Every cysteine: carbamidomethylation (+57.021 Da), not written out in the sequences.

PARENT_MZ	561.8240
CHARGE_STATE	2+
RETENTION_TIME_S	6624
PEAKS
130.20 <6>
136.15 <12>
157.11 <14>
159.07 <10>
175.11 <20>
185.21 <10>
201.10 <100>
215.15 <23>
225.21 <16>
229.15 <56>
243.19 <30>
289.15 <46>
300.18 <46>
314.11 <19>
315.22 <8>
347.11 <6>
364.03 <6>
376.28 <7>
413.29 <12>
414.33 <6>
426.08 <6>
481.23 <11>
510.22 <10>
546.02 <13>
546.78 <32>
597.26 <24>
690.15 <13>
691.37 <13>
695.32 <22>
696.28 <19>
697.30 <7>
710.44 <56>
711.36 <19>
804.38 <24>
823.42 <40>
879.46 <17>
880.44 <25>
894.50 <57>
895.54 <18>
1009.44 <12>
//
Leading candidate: DLALLSYISK (99%)
Precursor mass error: +0.2 ppm; Explained intensity: 51%; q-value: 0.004; Source protein: Polynucleotide 5'-hydroxyl-kinase NOL9 (nol9, E7F654); Organism: Danio rerio; Order taken from the database: D1-L2, Y7-K10
Matched peaks:
130.20  y1-NH3
136.15  Y immonium
201.10  a2
229.15  b2
300.18  b3
413.29  b4
510.22  y4
597.26  y5
710.44  y6
711.36  y6 isotope
823.42  y7
894.50  y8
895.54  y8 isotope

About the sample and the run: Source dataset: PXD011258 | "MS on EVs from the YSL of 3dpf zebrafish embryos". The sample is from Danio rerio. The sample: material: extracellular vesicles. Peptides were produced with trypsin as the protease. Peptides were fragmented with HCD and the spectra were recorded on LTQ Orbitrap. Fragment tolerance: 0.5 m/z.